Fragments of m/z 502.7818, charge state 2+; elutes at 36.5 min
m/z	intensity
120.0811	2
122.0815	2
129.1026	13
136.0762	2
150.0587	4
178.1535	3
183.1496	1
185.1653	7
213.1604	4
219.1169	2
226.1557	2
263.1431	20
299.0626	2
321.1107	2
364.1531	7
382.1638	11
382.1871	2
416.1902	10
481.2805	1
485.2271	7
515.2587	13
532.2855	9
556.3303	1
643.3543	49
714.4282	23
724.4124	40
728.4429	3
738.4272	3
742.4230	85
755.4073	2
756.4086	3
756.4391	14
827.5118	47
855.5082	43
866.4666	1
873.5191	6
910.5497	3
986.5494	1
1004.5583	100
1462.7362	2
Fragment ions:
* 150.0587 = y(1)
* 263.1431 = y(2)
* 416.1902 = b(4)
* 515.2587 = b(5)
* 643.3543 = b(6)
* 742.4230 = b(7)
* 855.5082 = b(8)
* 724.4124 = b(7)-H2O
* 714.4282 = a(7)
* 827.5118 = a(8)
* 1004.5583 = precursor
* 185.1653 = VI-CO internal
* 213.1604 = VI internal
Sequence: SRGDVKVIM (confidence 99%)
PTMs: none; Monoisotopic mass: 1003.5485 Da; Precursor mass error: +0.6 ppm; Cleavages seen: 5 of 8; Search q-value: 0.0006; Protein: 26S proteasome regulatory subunit 4 (PSMC1, P62191)

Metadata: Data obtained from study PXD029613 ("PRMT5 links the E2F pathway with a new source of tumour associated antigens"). Sample origin: Homo sapiens. Recorded for this sample: strain: HCT116; material: colon cancer cells. Enzyme field: none; sample not digested. The experiment used Orbitrap Fusion Lumos as its mass spectrometer.